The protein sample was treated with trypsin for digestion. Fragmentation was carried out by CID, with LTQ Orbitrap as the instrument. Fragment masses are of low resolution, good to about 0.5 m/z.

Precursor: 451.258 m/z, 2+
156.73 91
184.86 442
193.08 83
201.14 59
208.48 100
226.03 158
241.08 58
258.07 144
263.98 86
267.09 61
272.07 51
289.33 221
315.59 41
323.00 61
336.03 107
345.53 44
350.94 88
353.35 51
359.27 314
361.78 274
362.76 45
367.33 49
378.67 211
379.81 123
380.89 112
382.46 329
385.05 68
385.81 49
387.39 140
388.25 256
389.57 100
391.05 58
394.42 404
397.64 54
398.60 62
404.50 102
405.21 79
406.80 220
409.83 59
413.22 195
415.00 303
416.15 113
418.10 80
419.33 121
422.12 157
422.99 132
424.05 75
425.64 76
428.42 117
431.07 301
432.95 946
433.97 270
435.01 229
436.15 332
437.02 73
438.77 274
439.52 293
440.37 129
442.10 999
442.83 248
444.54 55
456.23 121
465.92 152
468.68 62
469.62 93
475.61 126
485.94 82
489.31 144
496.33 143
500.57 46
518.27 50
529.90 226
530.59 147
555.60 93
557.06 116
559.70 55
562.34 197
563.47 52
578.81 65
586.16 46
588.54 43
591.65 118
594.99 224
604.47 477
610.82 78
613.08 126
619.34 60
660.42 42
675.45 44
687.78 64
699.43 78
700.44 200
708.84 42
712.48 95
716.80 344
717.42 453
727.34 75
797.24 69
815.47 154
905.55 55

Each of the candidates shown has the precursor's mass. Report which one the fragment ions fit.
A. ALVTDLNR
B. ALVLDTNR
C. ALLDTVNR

ALLDTVNR, option C. b and y ions matched to peaks: 9 for A, 8 for B and 11 for C.

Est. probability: 99%
Identified fragments:
- 184.86: b2
- 272.07: y2-NH3
- 289.33: y2
- 359.27: y6++
- 388.25: y3
- 413.22: b4
- 442.10: precursor-H2O++
- 489.31: y4
- 496.33: b5-H2O
- 604.47: y5
- 717.42: y6
- 727.34: b7